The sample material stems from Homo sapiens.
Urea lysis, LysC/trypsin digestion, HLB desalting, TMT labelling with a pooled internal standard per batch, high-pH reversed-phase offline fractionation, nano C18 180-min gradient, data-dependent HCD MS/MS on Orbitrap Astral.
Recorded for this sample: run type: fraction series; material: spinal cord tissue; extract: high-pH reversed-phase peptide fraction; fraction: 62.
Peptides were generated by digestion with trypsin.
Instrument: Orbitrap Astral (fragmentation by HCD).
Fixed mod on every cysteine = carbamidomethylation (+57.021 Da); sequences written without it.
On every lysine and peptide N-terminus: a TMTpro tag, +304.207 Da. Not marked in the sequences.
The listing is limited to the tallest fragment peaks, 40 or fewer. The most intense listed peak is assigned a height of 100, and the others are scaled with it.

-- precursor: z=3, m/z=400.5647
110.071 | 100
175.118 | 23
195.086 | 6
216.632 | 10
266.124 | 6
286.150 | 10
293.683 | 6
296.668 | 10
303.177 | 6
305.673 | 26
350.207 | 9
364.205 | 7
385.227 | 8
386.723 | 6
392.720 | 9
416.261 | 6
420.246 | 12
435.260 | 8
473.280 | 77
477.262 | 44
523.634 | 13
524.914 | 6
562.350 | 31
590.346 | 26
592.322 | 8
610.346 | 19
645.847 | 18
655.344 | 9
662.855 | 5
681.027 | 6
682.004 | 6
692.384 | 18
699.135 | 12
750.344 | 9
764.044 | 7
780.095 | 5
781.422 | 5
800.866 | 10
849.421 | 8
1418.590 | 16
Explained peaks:
ion	m/z
y1	175.118
y2	303.177
y3	416.261
y4	473.280
y5	610.346
y5^2	305.673
b1	420.246
b2	477.262
b3	590.346
b4^2	364.205
b5^2	392.720
y2-NH3	286.150
a3	562.350
internal HG	195.086
imm. H	110.071
Proposed sequence: DGLHGIQR, 0.99
PTMs: only the fixed ones
Molecular formula: C45[13C]7H87N15[15N]2O15
Precursor mass error: -1.7 ppm
Cleavages seen: 7 of 7
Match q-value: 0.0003
Protein match: Laminin subunit alpha-3 (LAMA3, Q16787)
Residues: 2271-2278
Organism: Homo sapiens
Observed mass: 1198.672 Da
Order not shown by the fragments: none